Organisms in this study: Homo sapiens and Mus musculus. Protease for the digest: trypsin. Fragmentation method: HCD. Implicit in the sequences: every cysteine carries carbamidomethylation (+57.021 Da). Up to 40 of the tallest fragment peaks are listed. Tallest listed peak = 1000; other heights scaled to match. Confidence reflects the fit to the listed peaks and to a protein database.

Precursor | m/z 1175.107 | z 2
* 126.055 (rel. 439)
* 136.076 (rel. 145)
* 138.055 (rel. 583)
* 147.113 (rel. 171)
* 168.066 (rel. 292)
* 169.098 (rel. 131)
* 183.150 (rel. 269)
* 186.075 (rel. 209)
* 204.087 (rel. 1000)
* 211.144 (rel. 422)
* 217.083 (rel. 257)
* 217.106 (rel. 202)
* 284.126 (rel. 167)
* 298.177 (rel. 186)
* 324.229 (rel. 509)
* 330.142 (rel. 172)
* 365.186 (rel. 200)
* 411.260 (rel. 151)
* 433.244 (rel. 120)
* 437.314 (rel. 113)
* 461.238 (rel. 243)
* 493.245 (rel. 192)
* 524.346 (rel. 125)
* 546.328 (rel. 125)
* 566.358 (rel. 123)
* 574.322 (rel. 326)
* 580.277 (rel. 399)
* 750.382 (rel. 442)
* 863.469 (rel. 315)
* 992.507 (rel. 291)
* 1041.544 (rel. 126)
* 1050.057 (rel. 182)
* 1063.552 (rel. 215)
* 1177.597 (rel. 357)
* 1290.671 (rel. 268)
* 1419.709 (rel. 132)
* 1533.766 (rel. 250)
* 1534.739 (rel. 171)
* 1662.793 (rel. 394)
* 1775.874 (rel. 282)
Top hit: YSPLLLENELNAELGLSGASMK
Est. probability: 99%
Mods: none | Monoisotopic mass: 2348.1934 Da | Matched intensity: 67% | Backbone bonds with an ion: 16 of 21 | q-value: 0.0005 | Protein match: Apolipoprotein B-100 (Apob, E9Q414) | Location: 1662-1683 | Taxon: Mus musculus | Measured neutral mass: 2348.199 Da
Ion assignments:
147.113	y1
365.186	y3
493.245	y5
580.277	y6
750.382	y8
863.469	y9
992.507	y10
1063.552	y11
1177.597	y12
1290.671	y13
1419.709	y14
1533.766	y15
1662.793	y16
1775.874	y17
1050.057	y20 2+
461.238	b4
574.322	b5
330.142	b3-H2O
1041.544	b9-H2O
433.244	a4
546.328	a5
183.150	internal PL-CO
211.144	internal PL
298.177	internal SPL
324.229	internal PLL
411.260	internal SPLL
437.314	internal PLLL
566.358	internal PLLLE
136.076	Imm-Y